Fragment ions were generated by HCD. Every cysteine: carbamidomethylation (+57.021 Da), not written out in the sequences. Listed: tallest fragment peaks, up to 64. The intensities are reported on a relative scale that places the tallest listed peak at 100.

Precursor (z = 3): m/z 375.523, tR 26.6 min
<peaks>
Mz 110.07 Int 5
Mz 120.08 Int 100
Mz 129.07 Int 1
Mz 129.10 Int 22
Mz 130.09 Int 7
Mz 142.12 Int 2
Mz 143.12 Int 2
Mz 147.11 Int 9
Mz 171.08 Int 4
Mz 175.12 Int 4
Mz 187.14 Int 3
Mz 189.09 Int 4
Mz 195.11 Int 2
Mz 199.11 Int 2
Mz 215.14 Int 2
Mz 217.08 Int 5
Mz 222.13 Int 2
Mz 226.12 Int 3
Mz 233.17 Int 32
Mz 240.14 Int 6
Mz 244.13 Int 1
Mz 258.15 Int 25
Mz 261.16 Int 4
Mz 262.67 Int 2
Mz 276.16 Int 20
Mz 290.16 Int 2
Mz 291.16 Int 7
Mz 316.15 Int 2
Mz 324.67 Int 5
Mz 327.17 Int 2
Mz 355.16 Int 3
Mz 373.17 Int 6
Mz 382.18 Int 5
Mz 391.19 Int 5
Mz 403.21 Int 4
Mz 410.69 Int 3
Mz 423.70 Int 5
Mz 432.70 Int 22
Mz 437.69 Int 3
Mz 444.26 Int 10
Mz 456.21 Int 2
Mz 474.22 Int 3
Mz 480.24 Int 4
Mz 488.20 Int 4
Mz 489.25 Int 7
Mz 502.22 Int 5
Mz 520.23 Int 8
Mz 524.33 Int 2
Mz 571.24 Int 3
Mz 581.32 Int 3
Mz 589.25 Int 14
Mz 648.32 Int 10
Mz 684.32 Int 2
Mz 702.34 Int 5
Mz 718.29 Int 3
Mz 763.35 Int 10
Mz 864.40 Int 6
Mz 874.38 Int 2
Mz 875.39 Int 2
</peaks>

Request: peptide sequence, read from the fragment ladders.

The precursor m/z of 375.523 at charge 3+ translates to a neutral mass of 1123.547 Da.

y ions, from the C-terminus, starting at water plus a proton (19.018):
y1 147.11: +128.09 = K
y2 276.16: +129.05 = E
y3 391.19: +115.03 = D
y4 520.23: +129.04 = E
y5 648.32: +128.09 = K
y6 763.35: +115.03 = D
y7 864.40: +101.05 = T
From: last y ion; to: whole peptide (MH+); difference: 260.15 = a gap consistent with F + L/I

The steps fix <260.15>TDKEDEK, where a mass stands for residues that they leave open.

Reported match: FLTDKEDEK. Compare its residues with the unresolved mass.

The gap of 260.15 is FL, calculated 260.152.
Calculated mass 1123.540 Da; observed 1123.547 Da.

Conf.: secure, 99%
Peak annotations: 147.11 [y_1]; 276.16 [y_2]; 391.19 [y_3]; 520.23 [y_4]; 648.32 [y_5]; 324.67 [y_5²⁺]; 763.35 [y_6]; 382.18 [y_6²⁺]; 864.40 [y_7]; 432.70 [y_7²⁺]; 489.25 [y_8²⁺]; 261.16 [b_2]; 129.10 [y_1-H2O]; 130.09 [y_1-NH3]; 258.15 [y_2-H2O]; 373.17 [y_3-H2O]; 502.22 [y_4-H2O]; 316.15 [y_5-NH3²⁺]; 423.70 [y_7-H2O²⁺]; 480.24 [y_8-H2O²⁺]; 233.17 [a_2]; 187.14 [internal LT-CO]; 189.09 [internal TD-CO]; 215.14 [internal LT]; 217.08 [internal TD]; 244.13 [internal DK]; 474.22 [internal TDKE]; 488.20 [internal DKED]; 120.08 [imm. F]